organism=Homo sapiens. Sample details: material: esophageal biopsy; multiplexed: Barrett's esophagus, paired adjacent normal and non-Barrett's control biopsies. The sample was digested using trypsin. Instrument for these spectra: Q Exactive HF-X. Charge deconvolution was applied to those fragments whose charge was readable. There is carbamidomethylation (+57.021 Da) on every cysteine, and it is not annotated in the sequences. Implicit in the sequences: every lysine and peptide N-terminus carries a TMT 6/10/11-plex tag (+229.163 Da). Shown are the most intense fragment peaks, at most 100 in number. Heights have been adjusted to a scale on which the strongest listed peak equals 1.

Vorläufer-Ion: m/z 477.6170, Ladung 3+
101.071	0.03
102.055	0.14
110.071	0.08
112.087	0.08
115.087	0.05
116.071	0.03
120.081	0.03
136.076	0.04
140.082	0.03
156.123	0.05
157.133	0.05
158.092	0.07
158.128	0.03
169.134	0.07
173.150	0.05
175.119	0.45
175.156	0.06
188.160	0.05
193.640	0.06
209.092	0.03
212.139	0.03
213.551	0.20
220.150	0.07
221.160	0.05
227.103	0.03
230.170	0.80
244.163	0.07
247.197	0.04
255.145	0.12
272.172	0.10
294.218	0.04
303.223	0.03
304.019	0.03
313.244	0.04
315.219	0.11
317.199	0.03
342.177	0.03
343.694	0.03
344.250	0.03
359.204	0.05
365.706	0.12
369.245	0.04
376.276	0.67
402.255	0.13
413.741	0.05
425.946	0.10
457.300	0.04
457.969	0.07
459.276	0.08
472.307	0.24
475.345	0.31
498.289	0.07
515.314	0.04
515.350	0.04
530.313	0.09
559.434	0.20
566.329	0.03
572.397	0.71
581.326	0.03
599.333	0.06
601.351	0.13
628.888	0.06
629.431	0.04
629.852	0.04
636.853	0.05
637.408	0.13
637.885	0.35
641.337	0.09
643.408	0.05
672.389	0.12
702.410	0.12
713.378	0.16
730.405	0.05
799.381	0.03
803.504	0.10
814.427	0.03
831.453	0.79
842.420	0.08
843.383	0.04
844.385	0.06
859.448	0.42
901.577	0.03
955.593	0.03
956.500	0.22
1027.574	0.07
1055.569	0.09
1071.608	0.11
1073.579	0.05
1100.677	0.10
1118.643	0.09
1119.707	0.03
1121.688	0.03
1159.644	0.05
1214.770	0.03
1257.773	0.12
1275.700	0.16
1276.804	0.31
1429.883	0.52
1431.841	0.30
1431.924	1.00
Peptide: RETNEPVK
Reliability: confident
Close rivals: nothing close
Modifications: only the fixed ones
Precursor error: -0.2 ppm
Intensity explained: 40%
Protein match: X-ray repair cross-complementing protein 6 (XRCC6, P12956)
Observed mass: 1429.829 Da
Order not fixed by the main ion series: T3-N4
Assignments: 102.055 is E immonium, 112.087 is R-NH3 immonium, 193.640 is b1^2+, 230.170 is whole tag, 365.706 is b4^2+, 376.276 is y1, 475.345 is y2, 498.289 is b2-NH3, 515.314 is b2, 572.397 is y3, 599.333 is b3-NH3, 702.410 is a4, 713.378 is b4-NH3, 730.405 is b4, 831.453 is a5, 842.420 is b5-NH3, 859.448 is b5, 956.500 is b6, 1027.574 is a7, 1055.569 is b7